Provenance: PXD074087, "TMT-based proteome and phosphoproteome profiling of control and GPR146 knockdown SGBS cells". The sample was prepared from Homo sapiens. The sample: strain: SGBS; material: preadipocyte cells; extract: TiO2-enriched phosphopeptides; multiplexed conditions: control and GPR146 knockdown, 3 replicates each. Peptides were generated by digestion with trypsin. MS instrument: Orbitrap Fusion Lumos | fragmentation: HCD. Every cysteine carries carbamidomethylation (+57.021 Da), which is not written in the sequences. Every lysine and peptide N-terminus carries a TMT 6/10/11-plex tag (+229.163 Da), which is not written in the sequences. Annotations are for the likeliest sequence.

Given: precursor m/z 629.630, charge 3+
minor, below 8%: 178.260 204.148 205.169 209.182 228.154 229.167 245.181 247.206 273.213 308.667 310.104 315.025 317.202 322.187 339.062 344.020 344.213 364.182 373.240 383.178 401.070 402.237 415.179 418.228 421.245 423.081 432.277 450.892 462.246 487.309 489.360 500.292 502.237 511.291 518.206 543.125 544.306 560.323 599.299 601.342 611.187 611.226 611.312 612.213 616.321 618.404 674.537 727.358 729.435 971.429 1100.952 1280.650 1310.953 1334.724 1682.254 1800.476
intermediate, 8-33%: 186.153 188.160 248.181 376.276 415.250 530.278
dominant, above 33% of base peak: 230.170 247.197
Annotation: y(1) = 376.28, y(2) = 489.36, y(2)^2+ = 245.18, y(3) = 618.40, b(1) = 344.21, b(2) = 415.25, b(3) = 530.28, y(4)-H2O = 729.44, b(4)-H3PO4 = 599.30, b(5)-H3PO4 = 727.36, b(7)-H3PO4 = 971.43, cleaved tag = 230.17
Proposed peptide: NADS[Phospho]QEDAEELK (prob. 0.99)
Modified residues: phosphorylation on S4
Elemental formula: C69[13C]8H126N17[15N]2O33P
Intensity explained: 46%
Precursor neutral mass: 1885.868 Da
Order not shown by the fragments: S4-E9